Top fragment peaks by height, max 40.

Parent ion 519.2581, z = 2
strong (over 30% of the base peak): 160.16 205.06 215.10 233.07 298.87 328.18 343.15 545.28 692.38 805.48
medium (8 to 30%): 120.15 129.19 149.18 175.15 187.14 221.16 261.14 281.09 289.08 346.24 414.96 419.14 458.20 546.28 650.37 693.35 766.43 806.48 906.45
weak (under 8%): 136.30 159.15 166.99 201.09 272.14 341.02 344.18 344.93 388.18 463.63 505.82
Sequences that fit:
1. MTIFSDPAR | 99%
Mods: none; Precursor mass error: +0.5 ppm; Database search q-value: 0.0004; Measured neutral mass: 1036.502 Da; Order taken from the database: P7-A8
Assigned peaks: 175.15 (y1), 343.15 (y3), 458.20 (y4), 545.28 (y5), 692.38 (y6), 805.48 (y7), 906.45 (y8), 233.07 (b2), 346.24 (b3), 215.10 (b2-H2O), 328.18 (b3-H2O), 205.06 (a2), 120.15 (immonium F), 546.28 (y5 isotope), 693.35 (y6 isotope), 806.48 (y7 isotope)

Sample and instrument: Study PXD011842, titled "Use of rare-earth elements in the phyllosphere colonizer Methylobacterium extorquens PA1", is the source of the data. This sample is of Methylorubrum extorquens PA1 origin. Sample conditions: strain: PA1; material: bacterial cells. Protein digestion was performed with trypsin. These are HCD spectra acquired on Orbitrap Fusion. Fragment m/z values are accurate only to about 0.5.